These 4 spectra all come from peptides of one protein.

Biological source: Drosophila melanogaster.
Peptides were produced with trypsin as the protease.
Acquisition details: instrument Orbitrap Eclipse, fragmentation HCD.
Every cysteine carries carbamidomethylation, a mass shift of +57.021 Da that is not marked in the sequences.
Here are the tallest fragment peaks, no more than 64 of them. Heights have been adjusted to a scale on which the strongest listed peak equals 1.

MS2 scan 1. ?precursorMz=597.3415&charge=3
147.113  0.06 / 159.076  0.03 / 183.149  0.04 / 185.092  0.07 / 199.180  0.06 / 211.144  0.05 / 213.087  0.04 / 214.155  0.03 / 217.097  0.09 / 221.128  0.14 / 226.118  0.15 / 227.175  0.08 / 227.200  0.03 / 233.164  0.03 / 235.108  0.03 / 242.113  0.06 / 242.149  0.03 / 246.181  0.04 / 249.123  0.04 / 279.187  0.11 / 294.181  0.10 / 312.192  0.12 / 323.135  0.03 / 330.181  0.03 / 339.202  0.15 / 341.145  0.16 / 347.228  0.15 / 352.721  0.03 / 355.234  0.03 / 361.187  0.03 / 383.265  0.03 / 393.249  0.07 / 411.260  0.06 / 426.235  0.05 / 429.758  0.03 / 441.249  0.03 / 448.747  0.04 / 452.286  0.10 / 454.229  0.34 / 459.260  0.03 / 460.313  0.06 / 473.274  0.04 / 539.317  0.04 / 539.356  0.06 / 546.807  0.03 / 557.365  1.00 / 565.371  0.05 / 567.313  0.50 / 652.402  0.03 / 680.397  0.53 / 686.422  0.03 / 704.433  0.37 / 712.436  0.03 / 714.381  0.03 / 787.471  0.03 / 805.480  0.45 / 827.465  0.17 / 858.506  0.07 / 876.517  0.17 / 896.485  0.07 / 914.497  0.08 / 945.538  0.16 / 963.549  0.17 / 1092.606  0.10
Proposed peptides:
1. DPQILLFSATFPLTVK | secure
Fragment matches:
147.113  0.06 = y1 / 159.076  0.03 = int. SA / 183.149  0.04 = int. PL-CO / 185.092  0.07 = a2 / 199.180  0.06 = int. IL-CO / 211.144  0.05 = int. PL / 213.087  0.04 = b2 / 214.155  0.03 = int. QI-CO / 217.097  0.09 = int. FS-H2O / 221.128  0.14 = int. TF-CO / 226.118  0.15 = int. PQ / 227.175  0.08 = int. IL / 227.200  0.03 = ? / 233.164  0.03 = ? / 235.108  0.03 = int. FS / 242.113  0.06 = ? / 242.149  0.03 = int. QI / 246.181  0.04 = y2 / 249.123  0.04 = int. TF / 279.187  0.11 = y5^2 / 294.181  0.10 = int. PLT-H2O / 312.192  0.12 = int. PLT / 323.135  0.03 = b3-H2O / 330.181  0.03 = ? / 339.202  0.15 = int. PQI / 341.145  0.16 = b3 / 347.228  0.15 = y3 / 352.721  0.03 = y6^2 / 355.234  0.03 = int. QIL / 361.187  0.03 = ? / 383.265  0.03 = ? / 393.249  0.07 = ? / 411.260  0.06 = int. PLTV / 426.235  0.05 = a4 / 429.758  0.03 = y8-H2O^2 / 441.249  0.03 = ? / 448.747  0.04 = ? / 452.286  0.10 = int. PQIL / 454.229  0.34 = b4 / 459.260  0.03 = int. TFPL / 460.313  0.06 = y4 / 473.274  0.04 = y9-H2O^2 / 539.317  0.04 = a5 / 539.356  0.06 = y5-H2O / 546.807  0.03 = y10-H2O^2 / 557.365  1.00 = y5 / 565.371  0.05 = int. PQILL / 567.313  0.50 = b5 / 652.402  0.03 = a6 / 680.397  0.53 = b6 / 686.422  0.03 = y6-H2O / 704.433  0.37 = y6 / 712.436  0.03 = int. PQILLF / 714.381  0.03 = ? / 787.471  0.03 = y7-H2O / 805.480  0.45 = y7 / 827.465  0.17 = b7 / 858.506  0.07 = y8-H2O / 876.517  0.17 = y8 / 896.485  0.07 = b8-H2O / 914.497  0.08 = b8 / 945.538  0.16 = y9-H2O / 963.549  0.17 = y9 / 1092.606  0.10 = y10-H2O

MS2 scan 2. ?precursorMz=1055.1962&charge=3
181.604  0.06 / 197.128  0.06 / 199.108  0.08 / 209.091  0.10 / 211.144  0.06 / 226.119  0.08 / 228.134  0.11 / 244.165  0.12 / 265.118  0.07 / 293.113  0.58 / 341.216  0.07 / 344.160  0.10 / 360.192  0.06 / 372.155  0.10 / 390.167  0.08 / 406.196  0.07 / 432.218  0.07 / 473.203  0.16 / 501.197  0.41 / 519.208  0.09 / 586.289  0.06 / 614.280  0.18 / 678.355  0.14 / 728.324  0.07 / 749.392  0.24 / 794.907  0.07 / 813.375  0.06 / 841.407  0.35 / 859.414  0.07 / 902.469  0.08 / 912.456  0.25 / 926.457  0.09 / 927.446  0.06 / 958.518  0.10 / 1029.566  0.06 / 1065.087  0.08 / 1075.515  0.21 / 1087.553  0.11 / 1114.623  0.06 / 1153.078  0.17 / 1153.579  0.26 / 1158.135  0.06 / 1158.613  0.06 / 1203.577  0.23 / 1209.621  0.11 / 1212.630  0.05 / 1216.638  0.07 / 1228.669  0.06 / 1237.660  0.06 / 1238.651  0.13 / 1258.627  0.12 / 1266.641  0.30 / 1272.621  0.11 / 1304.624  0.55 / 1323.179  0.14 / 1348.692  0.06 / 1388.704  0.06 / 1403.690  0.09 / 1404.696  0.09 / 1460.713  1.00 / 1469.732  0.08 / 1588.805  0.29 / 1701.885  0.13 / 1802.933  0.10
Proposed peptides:
1. EPYEINLMEELTLKGVTQYYAFVQER | secure
Fragment matches:
181.604  0.06 = ? / 197.128  0.06 = ? / 199.108  0.08 = a2 / 209.091  0.10 = b2-H2O / 211.144  0.06 = ? / 226.119  0.08 = ? / 228.134  0.11 = int. IN / 244.165  0.12 = ? / 265.118  0.07 = int. YE-CO / 293.113  0.58 = int. YE / 341.216  0.07 = int. INL / 344.160  0.10 = ? / 360.192  0.06 = ? / 372.155  0.10 = b3-H2O / 390.167  0.08 = b3 / 406.196  0.07 = int. YEI / 432.218  0.07 = y3 / 473.203  0.16 = ? / 501.197  0.41 = b4-H2O / 519.208  0.09 = b4 / 586.289  0.06 = ? / 614.280  0.18 = b5-H2O / 678.355  0.14 = y5 / 728.324  0.07 = b6-H2O / 749.392  0.24 = y6 / 794.907  0.07 = y13^2 / 813.375  0.06 = ? / 841.407  0.35 = b7-H2O / 859.414  0.07 = b7 / 902.469  0.08 = ? / 912.456  0.25 = y7 / 926.457  0.09 = ? / 927.446  0.06 = ? / 958.518  0.10 = y16^2 / 1029.566  0.06 = ? / 1065.087  0.08 = ? / 1075.515  0.21 = y8 / 1087.553  0.11 = y18^2 / 1114.623  0.06 = ? / 1153.078  0.17 = y19^2 / 1153.579  0.26 = y19^2 M+1 / 1158.135  0.06 = ? / 1158.613  0.06 = ? / 1203.577  0.23 = y9 / 1209.621  0.11 = y20^2 / 1212.630  0.05 = ? / 1216.638  0.07 = ? / 1228.669  0.06 = ? / 1237.660  0.06 = ? / 1238.651  0.13 = ? / 1258.627  0.12 = ? / 1266.641  0.30 = y21^2 / 1272.621  0.11 = ? / 1304.624  0.55 = y10 / 1323.179  0.14 = y22^2 / 1348.692  0.06 = ? / 1388.704  0.06 = ? / 1403.690  0.09 = y11 / 1404.696  0.09 = y11 M+1 / 1460.713  1.00 = y12 / 1469.732  0.08 = ? / 1588.805  0.29 = y13 / 1701.885  0.13 = y14 / 1802.933  0.10 = y15

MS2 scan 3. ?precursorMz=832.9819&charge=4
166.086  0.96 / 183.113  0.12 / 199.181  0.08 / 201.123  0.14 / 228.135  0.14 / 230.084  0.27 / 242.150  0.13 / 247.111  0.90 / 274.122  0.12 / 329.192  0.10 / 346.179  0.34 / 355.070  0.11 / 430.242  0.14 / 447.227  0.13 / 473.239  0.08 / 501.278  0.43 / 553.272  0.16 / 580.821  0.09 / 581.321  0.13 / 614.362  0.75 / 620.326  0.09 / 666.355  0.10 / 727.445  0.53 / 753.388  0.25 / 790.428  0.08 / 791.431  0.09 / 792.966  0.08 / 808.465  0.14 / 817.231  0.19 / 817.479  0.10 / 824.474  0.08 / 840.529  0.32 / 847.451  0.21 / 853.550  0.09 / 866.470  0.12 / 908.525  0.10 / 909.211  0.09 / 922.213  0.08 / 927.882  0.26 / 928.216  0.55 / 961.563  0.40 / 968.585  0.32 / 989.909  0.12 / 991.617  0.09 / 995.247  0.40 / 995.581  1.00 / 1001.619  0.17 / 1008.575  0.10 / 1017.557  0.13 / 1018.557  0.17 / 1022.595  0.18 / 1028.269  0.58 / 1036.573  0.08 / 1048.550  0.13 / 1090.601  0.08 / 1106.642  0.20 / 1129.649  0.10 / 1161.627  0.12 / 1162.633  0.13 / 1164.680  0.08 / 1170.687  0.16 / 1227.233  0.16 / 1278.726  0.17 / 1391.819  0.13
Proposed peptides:
1. VM[+15.9949]VTTGGTILKDDILRIYQKVQLIIATPGR | secure
Fragment matches:
166.086  0.96 = ? / 183.113  0.12 = b2-CH4SO / 199.181  0.08 = ? / 201.123  0.14 = int. VT / 228.135  0.14 = int. VQ / 230.084  0.27 = ? / 242.150  0.13 = int. QL / 247.111  0.90 = b2 / 274.122  0.12 = ? / 329.192  0.10 = y3 / 346.179  0.34 = b3 / 355.070  0.11 = ? / 430.242  0.14 = y4 / 447.227  0.13 = b4 / 473.239  0.08 = ? / 501.278  0.43 = y5 / 553.272  0.16 = ? / 580.821  0.09 = ? / 581.321  0.13 = ? / 614.362  0.75 = y6 / 620.326  0.09 = ? / 666.355  0.10 = ? / 727.445  0.53 = y7 / 753.388  0.25 = ? / 790.428  0.08 = ? / 791.431  0.09 = ? / 792.966  0.08 = ? / 808.465  0.14 = ? / 817.231  0.19 = ? / 817.479  0.10 = ? / 824.474  0.08 = ? / 840.529  0.32 = y8 / 847.451  0.21 = ? / 853.550  0.09 = ? / 866.470  0.12 = ? / 908.525  0.10 = ? / 909.211  0.09 = ? / 922.213  0.08 = ? / 927.882  0.26 = y25^3 / 928.216  0.55 = y25^3 M+1 / 961.563  0.40 = y26^3 / 968.585  0.32 = y9 / 989.909  0.12 = ? / 991.617  0.09 = y17^2 / 995.247  0.40 = y27^3 / 995.581  1.00 = y27^3 M+1 / 1001.619  0.17 = ? / 1008.575  0.10 = ? / 1017.557  0.13 = ? / 1018.557  0.17 = ? / 1022.595  0.18 = ? / 1028.269  0.58 = y28^3 / 1036.573  0.08 = ? / 1048.550  0.13 = ? / 1090.601  0.08 = ? / 1106.642  0.20 = y19^2 / 1129.649  0.10 = ? / 1161.627  0.12 = ? / 1162.633  0.13 = ? / 1164.680  0.08 = ? / 1170.687  0.16 = y20^2 / 1227.233  0.16 = y21^2 / 1278.726  0.17 = ? / 1391.819  0.13 = ?

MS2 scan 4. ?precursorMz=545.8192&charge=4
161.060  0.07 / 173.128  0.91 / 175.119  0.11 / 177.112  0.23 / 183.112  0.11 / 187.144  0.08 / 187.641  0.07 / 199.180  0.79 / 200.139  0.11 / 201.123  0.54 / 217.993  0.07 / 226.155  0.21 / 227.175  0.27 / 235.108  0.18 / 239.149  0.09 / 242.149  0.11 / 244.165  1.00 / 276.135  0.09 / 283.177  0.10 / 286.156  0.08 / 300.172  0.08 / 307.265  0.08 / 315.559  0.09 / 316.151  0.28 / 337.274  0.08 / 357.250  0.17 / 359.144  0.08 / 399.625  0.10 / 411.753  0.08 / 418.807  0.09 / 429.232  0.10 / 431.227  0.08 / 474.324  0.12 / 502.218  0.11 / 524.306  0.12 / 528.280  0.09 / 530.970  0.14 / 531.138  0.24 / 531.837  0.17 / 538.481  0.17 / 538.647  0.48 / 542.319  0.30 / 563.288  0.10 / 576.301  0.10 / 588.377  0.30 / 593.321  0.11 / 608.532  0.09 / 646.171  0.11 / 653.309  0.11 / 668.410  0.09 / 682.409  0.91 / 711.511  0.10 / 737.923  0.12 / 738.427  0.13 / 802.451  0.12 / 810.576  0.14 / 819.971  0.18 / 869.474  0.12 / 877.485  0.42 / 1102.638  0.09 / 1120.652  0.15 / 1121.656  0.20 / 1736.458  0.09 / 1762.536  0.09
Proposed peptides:
1. LLSLDFQGMLDHVILKLPK | secure
Fragment matches:
161.060  0.07 = ? / 173.128  0.91 = int. LS-CO / 175.119  0.11 = ? / 177.112  0.23 = ? / 183.112  0.11 = int. LS-H2O / 187.144  0.08 = ? / 187.641  0.07 = ? / 199.180  0.79 = a2 / 200.139  0.11 = ? / 201.123  0.54 = int. LS / 217.993  0.07 = ? / 226.155  0.21 = y2-H2O / 227.175  0.27 = b2 / 235.108  0.18 = ? / 239.149  0.09 = ? / 242.149  0.11 = ? / 244.165  1.00 = y2 / 276.135  0.09 = int. FQ / 283.177  0.10 = ? / 286.156  0.08 = ? / 300.172  0.08 = ? / 307.265  0.08 = ? / 315.559  0.09 = ? / 316.151  0.28 = int. SLD / 337.274  0.08 = ? / 357.250  0.17 = y3 / 359.144  0.08 = ? / 399.625  0.10 = ? / 411.753  0.08 = ? / 418.807  0.09 = ? / 429.232  0.10 = int. LSLD / 431.227  0.08 = ? / 474.324  0.12 = y8^2 / 502.218  0.11 = ? / 524.306  0.12 = b5-H2O / 528.280  0.09 = ? / 530.970  0.14 = ? / 531.138  0.24 = ? / 531.837  0.17 = y9^2 / 538.481  0.17 = ? / 538.647  0.48 = ? / 542.319  0.30 = b5 / 563.288  0.10 = ? / 576.301  0.10 = ? / 588.377  0.30 = y10^2 / 593.321  0.11 = ? / 608.532  0.09 = ? / 646.171  0.11 = ? / 653.309  0.11 = ? / 668.410  0.09 = ? / 682.409  0.91 = y12^2 / 711.511  0.10 = y6 / 737.923  0.12 = y13-NH3^2 / 738.427  0.13 = y13-NH3^2 M+1 / 802.451  0.12 = ? / 810.576  0.14 = y7 / 819.971  0.18 = y14^2 / 869.474  0.12 = ? / 877.485  0.42 = y15^2 / 1102.638  0.09 = ? / 1120.652  0.15 = ? / 1121.656  0.20 = ? / 1736.458  0.09 = ? / 1762.536  0.09 = ?

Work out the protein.
ATP-dependent RNA helicase me31b (me31B, P23128).

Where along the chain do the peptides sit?
VMVTTGGTILKDDILRIYQKVQLIIATPGR (157-186), LLSLDFQGMLDHVILKLPK (212-230), DPQILLFSATFPLTVK (231-246), EPYEINLMEELTLKGVTQYYAFVQER (255-280).

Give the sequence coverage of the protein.
Residue count: 91 covered of 459 total (20%).